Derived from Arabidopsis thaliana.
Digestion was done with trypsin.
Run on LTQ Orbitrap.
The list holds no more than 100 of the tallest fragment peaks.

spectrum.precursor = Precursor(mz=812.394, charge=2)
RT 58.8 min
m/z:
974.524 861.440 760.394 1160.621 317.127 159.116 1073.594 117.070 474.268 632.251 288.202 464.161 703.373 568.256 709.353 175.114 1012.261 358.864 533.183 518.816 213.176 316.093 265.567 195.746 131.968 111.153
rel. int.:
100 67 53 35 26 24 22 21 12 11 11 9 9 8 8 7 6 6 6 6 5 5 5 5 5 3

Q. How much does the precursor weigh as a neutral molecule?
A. Evaluating 2 × (m/z − 1.00728) gives 1622.773 Da.

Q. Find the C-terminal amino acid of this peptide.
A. Arginine (R).

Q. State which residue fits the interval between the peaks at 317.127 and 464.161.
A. The separation is 147.034, consistent with methionine (M) with oxidation at residue mass 147.035.

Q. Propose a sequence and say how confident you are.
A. MGQM[+15.9949]SVLTGTQGEIR 0.98

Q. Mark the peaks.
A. y9 at 974.524, y8 at 861.440, y7 at 760.394, y11 at 1160.621, b3 at 317.127, y10 at 1073.594, y4 at 474.268, b6-H2O at 632.251, y2 at 288.202, b4 at 464.161, y6 at 703.373, y13-H2O^2 at 709.353, b5-H2O at 533.183

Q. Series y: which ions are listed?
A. y2, y4, y6, y7, y8, y9, y10 and y11.

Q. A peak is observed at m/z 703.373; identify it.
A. At m/z 703.373 the ion is y6, which denotes the last 6 residues (TQGEIR), charge 1+.

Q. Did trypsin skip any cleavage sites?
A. No.

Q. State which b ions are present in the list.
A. b3 and b4.